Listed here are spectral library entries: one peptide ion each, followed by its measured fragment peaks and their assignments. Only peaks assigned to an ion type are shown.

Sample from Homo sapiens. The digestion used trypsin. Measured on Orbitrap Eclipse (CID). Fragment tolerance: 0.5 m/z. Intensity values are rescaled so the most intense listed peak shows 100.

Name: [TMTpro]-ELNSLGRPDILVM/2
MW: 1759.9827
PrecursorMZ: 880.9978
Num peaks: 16
434.3 12 b1
537.8 15 b7(2+)
607.9 10 y11(2+)
643.9 100 b9(2+)
661.4 8 b3
700.4 26 b10(2+)
748.5 10 b4
757.0 69 b11(2+)
806.5 82 b12(2+)
843.5 9 y7 or b5-H2O
900.4 8 y8 or b6-H2O
1057.6 10 b7-NH3
1074.6 9 b7
1100.7 6 y10
1214.7 11 y11
1327.7 19 y12
Est. probability: 0.99

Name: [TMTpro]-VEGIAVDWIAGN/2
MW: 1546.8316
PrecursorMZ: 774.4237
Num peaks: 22
261.1 12 y3
374.2 16 y4
404.3 18 b1
533.3 9 b2
560.3 18 y5
675.3 56 y6
676.3 12 y6 isotope
703.4 70 b4
704.4 9 b4 isotope
746.4 13 a5
845.4 34 y8
846.4 10 y8 isotope
873.5 100 b6
874.5 17 b6 isotope
988.5 57 b7
989.5 15 b7 isotope
1015.5 8 y10
1144.5 21 y11
1174.6 57 b8
1175.5 20 b8 isotope
1287.7 91 b9
1288.7 26 b9 isotope
Est. probability: 0.99